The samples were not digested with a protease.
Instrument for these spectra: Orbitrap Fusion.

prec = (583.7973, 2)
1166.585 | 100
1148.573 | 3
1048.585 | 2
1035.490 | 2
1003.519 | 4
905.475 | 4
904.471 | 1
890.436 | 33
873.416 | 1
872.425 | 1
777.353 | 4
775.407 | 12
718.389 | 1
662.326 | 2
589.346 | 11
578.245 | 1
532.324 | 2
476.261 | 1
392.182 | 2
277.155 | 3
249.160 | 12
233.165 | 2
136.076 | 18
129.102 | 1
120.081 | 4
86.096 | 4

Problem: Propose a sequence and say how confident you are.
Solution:
#1 YLDGEGPFRL	very high, 99%

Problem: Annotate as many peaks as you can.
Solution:
86.096  immonium L/I
120.081  immonium F
136.076  immonium Y
249.160  a2
277.155  b2
392.182  b3
532.324  y4
578.245  b5
589.346  y5
718.389  y6
775.407  y7
872.425  y8-H2O
873.416  y8-NH3
890.436  y8
1003.519  y9
1035.490  b9
1166.585  p

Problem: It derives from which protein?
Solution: Protocadherin-20 (PCDH20, Q8N6Y1), residues 468 to 477.

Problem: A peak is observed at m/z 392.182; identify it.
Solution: mz=392.182; ion=b3; description=the first 3 residues (YLD), charge 1+

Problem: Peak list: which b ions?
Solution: b2, b3, b5 and b9.

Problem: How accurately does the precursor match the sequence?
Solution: Taking 583.7957 as the calculated m/z, the error equals +2.8 ppm.